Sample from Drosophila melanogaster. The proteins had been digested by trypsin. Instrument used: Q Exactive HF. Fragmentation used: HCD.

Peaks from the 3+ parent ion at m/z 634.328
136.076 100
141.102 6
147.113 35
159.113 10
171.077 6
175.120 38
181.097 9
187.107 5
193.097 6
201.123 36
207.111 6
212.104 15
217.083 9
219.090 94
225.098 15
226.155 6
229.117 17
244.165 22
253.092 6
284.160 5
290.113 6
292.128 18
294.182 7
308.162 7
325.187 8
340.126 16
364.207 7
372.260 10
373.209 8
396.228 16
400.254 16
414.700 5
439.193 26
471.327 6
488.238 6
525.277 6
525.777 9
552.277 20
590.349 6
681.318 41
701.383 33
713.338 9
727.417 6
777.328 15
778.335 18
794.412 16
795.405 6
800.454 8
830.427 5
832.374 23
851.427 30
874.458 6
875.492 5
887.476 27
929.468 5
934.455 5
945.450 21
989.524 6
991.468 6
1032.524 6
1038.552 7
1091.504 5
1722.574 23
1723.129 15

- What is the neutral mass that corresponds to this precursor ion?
  The calculation (m/z − 1.00728) × 3 returns 1899.962 Da.

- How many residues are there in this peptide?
  Residue count: 17.

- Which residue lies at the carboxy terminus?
  K, that is, lysine.

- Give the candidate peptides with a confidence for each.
    SHDVIEIGYSVDDVKPK (very high)

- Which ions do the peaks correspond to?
  136.076 -> Imm-Y, 147.113 -> y1+, 159.113 -> int. SV-CO, 187.107 -> int. SV, 225.098 -> b2+, 226.155 -> y2-H2O+, 244.165 -> y2+, 253.092 -> int. HD, 340.126 -> b3+, 372.260 -> y3+, 439.193 -> b4+, 471.327 -> y4+, 525.777 -> y9++, 552.277 -> b5+, 681.318 -> b6+, 701.383 -> y6+, 794.412 -> b7+, 800.454 -> y7+, 830.427 -> y15-NH3++, 851.427 -> b8+, 887.476 -> y8+, 1032.524 -> y9-H2O+

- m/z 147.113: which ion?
  Assignment for m/z 147.113: y1+, i.e. the last residue (K), charge 1+.

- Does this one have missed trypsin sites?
  None present.

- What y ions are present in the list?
  y1, y2, y3, y4, y6, y7, y8 and y9.